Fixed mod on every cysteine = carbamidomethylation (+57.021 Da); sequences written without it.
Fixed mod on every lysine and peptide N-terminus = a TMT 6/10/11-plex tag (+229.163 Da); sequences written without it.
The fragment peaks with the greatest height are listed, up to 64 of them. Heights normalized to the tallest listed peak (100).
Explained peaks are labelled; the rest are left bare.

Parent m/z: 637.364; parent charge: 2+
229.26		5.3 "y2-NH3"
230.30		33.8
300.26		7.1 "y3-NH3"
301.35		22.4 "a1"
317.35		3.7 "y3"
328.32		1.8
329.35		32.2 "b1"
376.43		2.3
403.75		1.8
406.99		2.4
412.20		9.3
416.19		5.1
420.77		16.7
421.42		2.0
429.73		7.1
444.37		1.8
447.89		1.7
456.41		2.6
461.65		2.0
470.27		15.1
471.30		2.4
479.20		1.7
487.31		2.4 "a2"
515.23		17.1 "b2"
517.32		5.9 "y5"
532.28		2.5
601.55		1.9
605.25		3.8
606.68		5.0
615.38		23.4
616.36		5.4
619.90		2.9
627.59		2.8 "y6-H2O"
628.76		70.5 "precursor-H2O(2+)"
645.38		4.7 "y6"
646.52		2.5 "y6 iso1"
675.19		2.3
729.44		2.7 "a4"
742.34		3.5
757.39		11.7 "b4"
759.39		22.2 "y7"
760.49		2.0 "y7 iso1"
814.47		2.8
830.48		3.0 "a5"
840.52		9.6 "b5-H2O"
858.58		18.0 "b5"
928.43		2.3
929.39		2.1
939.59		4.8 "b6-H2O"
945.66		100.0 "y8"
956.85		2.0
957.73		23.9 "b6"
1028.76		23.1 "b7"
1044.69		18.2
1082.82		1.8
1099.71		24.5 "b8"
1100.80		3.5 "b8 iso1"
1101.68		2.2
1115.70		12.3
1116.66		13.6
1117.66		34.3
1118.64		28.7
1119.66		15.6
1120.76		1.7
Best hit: VWNQTVAAR, probability 0.99
Molecular formula: C54[13C]4H93N16[15N]O15
Explained intensity: 59%
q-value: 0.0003
From protein: PARP (PAPYR_2628, A0ABQ8UUE4)
Residues: 193-201
Precursor neutral mass: 1272.713 Da
Order not fixed by the main ion series: none

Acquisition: Derived from Paratrimastix pyriformis. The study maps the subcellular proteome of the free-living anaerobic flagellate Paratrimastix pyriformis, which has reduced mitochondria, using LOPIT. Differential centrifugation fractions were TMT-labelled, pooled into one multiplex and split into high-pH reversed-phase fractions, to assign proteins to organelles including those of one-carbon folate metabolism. Conditions of this sample: material: cells; tmt channels: differential centrifugation subcellular fractions (LOPIT). Proteins were proteolysed with trypsin. Which instrument and fragmentation? Orbitrap Fusion and CID. Low-resolution MS/MS; allow 0.5 m/z on fragment masses.